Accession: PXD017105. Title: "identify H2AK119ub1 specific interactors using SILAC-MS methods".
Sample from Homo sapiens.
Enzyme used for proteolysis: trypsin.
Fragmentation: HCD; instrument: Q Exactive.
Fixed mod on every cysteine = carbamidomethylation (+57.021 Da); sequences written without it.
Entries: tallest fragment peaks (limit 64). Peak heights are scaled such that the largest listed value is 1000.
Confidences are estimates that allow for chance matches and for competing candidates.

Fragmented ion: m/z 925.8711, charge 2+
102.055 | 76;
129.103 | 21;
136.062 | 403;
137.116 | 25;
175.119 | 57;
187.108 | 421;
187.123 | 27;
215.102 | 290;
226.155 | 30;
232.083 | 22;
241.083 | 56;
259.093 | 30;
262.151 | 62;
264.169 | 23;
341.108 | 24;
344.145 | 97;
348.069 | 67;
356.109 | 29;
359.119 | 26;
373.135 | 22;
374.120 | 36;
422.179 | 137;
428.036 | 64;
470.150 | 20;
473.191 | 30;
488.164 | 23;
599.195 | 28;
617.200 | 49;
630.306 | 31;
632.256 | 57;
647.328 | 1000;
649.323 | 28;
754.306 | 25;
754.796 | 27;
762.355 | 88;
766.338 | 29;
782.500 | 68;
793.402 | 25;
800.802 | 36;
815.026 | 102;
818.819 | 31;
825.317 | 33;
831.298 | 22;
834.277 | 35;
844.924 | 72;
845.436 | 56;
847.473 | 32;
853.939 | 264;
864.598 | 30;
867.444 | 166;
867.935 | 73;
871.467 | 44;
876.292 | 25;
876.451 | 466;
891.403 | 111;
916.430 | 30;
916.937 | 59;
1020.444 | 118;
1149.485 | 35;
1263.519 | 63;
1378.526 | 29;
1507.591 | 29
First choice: DVEEDNEEEDPKCSR
Chance of being right: 0.99
Monoisotopic mass: 1849.7272 Da; Error: +0.2 ppm; Explained intensity: 55%; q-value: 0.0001; Protein match: Lethal(3)malignant brain tumor-like protein 3 (L3MBTL3, Q96JM7); Protein positions: 157-171
Peak assignments:
y1	175.119
y2	262.151
y3	422.179
y5	647.328
y6	762.355
y7	891.403
y8	1020.444
y9	1149.485
y10	1263.519
y10 2+	632.256
y12	1507.591
y12 2+	754.306
y13 2+	818.819
b2	215.102
b3	344.145
b4	473.191
b7	831.298
y5-NH3	630.306
a2	187.108
int(PK)	226.155
int(EE-H2O)	241.083
int(EE)	259.093
int(EDN-H2O)	341.108
int(EED-H2O)	356.109
int(EDN)	359.119
int(NEE)	373.135
int(EED)	374.120
int(EEDN)	488.164
imm E	102.055